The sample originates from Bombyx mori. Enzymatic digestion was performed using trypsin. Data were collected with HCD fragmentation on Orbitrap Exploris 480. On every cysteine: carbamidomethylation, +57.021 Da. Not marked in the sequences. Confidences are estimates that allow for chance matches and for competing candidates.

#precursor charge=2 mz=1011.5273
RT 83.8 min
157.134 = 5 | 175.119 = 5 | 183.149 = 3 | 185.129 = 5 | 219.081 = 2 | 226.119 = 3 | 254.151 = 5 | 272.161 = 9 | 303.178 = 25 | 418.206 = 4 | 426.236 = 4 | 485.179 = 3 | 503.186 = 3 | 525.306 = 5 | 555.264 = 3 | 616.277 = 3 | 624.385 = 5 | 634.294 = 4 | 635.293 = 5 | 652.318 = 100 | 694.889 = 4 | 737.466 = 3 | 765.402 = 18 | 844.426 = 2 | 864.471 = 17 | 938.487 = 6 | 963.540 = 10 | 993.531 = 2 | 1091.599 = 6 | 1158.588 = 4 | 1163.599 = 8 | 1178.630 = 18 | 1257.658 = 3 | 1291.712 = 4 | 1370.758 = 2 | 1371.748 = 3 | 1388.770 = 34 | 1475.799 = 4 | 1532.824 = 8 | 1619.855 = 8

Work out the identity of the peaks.
ion	m/z
a2	157.13
y1	175.12
b2	185.13
internal SM	219.08
b3-H2O	254.15
b3	272.16
y2	303.18
y3	418.21
internal PISQ	426.24
internal PISQV	525.31
y4	555.26
b7-H2O	616.28
b7	634.29
y5-NH3	635.29
y5	652.32
y12^2	694.89
y6	765.40
b9	844.43
y7	864.47
y8	963.54
y9	1091.60
b12	1158.59
y10	1178.63
b13	1257.66
y11	1291.71
y12-NH3	1371.75
y12	1388.77
y13	1475.80
y14	1532.82
y15	1619.86

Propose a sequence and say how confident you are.
- AISMSGSPISQVVIPHDQR (99%)

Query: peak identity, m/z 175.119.
m/z 175.119 is identified as y1, representing the last residue (R), charge 1+.

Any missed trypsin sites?
Missed sites: 0.